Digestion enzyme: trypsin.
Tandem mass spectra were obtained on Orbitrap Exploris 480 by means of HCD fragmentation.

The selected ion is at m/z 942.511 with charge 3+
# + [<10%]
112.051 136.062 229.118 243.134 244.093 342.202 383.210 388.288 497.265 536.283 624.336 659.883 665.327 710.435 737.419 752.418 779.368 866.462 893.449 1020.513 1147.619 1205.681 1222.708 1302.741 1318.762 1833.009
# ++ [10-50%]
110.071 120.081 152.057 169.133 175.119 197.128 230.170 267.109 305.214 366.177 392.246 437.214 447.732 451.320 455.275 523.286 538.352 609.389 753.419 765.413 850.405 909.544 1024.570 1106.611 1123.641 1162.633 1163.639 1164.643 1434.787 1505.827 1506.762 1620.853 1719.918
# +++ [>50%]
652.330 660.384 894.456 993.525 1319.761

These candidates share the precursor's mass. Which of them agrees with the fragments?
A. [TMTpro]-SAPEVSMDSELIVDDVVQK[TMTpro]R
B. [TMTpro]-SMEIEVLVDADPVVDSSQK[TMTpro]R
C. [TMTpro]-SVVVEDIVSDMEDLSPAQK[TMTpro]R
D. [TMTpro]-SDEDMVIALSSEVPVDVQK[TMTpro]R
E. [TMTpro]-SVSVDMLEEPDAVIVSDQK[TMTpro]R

[TMTpro]-SMEIEVLVDADPVVDSSQK[TMTpro]R, listed as B. Ion matches (b and y): 2 for A, 23 for B, 2 for C, 2 for D and 2 for E.

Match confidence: almost certain
Marked peaks: 169.133 = internal PV-CO | 175.119 = y(1)+ | 197.128 = internal PV | 229.118 = internal EV | 243.134 = internal EI | 305.214 = whole tag | 342.202 = internal IEV | 392.246 = b(1)+ | 455.275 = y(5)++ | 523.286 = b(2)+ | 624.336 = a(3)+ | 652.330 = b(3)+ | 660.384 = y(9)++ | 737.419 = a(4)+ | 753.419 = y(11)++ | 765.413 = b(4)+ | 866.462 = a(5)+ | 894.456 = b(5)+ | 909.544 = y(5)+ | 993.525 = b(6)+ | 1024.570 = y(6)+ | 1106.611 = b(7)+ | 1123.641 = y(7)+ | 1205.681 = b(8)+ | 1222.708 = y(8)+ | 1302.741 = y(9)-NH3+ | 1319.761 = y(9)+ | 1434.787 = y(10)+ | 1505.827 = y(11)+ | 1506.762 = b(11)+ | 1620.853 = y(12)+ | 1719.918 = y(13)+ | 1833.009 = y(14)+